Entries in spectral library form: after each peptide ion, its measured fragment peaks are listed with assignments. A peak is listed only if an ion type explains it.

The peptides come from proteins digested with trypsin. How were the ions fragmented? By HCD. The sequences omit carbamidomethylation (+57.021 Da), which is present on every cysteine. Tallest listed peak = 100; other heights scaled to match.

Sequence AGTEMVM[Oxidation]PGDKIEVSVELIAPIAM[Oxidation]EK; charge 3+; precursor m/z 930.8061
159.1128[7] "int(VS-CO)";
187.1079[12] "int(VS)";
215.1387[11] "int(IE-CO)";
229.1182[7] "int(EV)";
243.1334[8] "int(IE)";
282.1798[10] "int(IAP)";
316.1494[9] "int(EVS)";
341.1445[9] "b(4)-H2O";
398.2053[13] "int(PGDK)";
423.1891[13] "y(3)";
430.2295[15] "y(4)-CH4SO";
472.1846[10] "b(5)-H2O";
490.1942[10] "b(5)";
494.2256[26] "y(4)";
558.2588[10] "int(PIAM[Oxidation]E)";
571.2509[12] "b(6)-H2O";
589.2629[15] "b(6)";
640.3668[53] "y(6)-CH4SO";
672.3023[11] "b(7)-CH4SO";
688.3117[8] "b(13)^2";
704.3638[100] "y(6)";
711.4041[35] "y(7)-CH4SO";
718.2886[16] "b(7)-H2O";
736.2990[24] "b(7)";
737.8497[6] "b(14)^2";
757.3857[6] "y(7)-H2O";
772.3600[11] "b(15)-H2O^2";
775.4019[73] "y(7)";
824.4906[20] "y(8)-CH4SO";
886.4272[10] "b(17)-H2O^2";
888.4849[41] "y(8)";
895.4145[11] "b(17)^2";
937.5748[11] "y(9)-CH4SO";
1001.5764[18] "y(9)";
1066.6104[13] "y(10)-CH4SO";
1130.6106[24] "y(10)";
1246.5880[9] "b(12)";
1252.7086[7] "y(12)-CH4SO";
1316.7026[9] "y(12)";
1375.6351[13] "b(13)";
1474.6825[11] "b(14)"
Estimated confidence: secure